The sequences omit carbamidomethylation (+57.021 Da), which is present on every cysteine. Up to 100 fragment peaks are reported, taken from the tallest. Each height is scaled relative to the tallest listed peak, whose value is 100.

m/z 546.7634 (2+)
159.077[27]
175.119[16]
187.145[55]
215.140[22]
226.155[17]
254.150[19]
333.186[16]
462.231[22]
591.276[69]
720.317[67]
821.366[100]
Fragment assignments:
175.12 y1
333.19 y3
462.23 y4
591.28 y5
720.32 y6
821.37 y7
159.08 b2
254.15 b3-H2O
187.15 int(TL-CO)
215.14 int(TL)
Best match: GTLTEEEASR (almost certain)
Calculated mass: 1091.5095 Da
Matched intensity: 96%
Bond coverage: 7 of 9
From protein: Protein kinase domain-containing protein (THAPSDRAFT_36835, B8CA28)
Position in protein: 97-106
Order taken from the database: G1-T2, A8-S9

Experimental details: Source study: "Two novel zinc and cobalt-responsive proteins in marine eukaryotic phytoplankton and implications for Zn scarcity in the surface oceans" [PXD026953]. Sample conditions: organism: Thalassiosira pseudonana; strain: CCMP1335; material: whole cells; treatment: cobalt added (no zinc); time: log phase; medium: EDTA-buffered trace metal seawater medium. Digested with trypsin. Measurements were performed with Q Exactive as the instrument.